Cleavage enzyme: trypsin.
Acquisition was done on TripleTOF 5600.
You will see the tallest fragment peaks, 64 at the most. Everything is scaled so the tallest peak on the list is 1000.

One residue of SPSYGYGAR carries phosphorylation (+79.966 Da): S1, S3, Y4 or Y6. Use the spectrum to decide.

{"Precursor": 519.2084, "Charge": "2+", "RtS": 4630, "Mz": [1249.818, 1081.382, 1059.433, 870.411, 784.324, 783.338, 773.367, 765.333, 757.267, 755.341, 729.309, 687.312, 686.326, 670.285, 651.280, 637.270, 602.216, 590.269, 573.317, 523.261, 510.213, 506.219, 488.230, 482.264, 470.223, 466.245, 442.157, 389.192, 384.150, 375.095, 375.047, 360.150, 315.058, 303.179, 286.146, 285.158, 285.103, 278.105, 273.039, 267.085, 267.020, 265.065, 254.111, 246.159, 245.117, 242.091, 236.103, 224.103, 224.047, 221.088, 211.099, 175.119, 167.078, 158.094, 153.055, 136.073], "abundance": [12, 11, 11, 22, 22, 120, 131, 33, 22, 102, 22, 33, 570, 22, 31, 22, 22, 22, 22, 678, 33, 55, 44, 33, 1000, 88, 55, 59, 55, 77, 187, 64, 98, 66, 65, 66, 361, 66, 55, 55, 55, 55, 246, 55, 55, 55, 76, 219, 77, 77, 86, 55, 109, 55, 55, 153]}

There is a fit between y7 at 773.367 and y8 at 870.411 and S1, and none between y7 at 773.367 and y8 at 870.411 and S3. The evidence from y6 at 686.326, y7 at 773.367 and y8 at 870.411 fits S1 and not Y4. When tested against y5 at 523.261, y6 at 686.326 and y7 at 773.367, the placement at S1 holds and the placement at Y6 does not. So it is S1: S[Phospho]PSYGYGAR.

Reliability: 0.99
Peak assignments:
Imm-Y: 136.073
y1-NH3: 158.094
b2-H3PO4: 167.078
y1: 175.119
y2: 246.159
b3-H3PO4: 254.111
y3-NH3: 286.146
y3: 303.179
y4: 466.245
p-H3PO4²⁺: 470.223
p-H2O²⁺: 510.213
y5: 523.261
b6-H3PO4: 637.270
y6: 686.326
y7-H2O: 755.341
b8-H3PO4: 765.333
y7: 773.367
y8: 870.411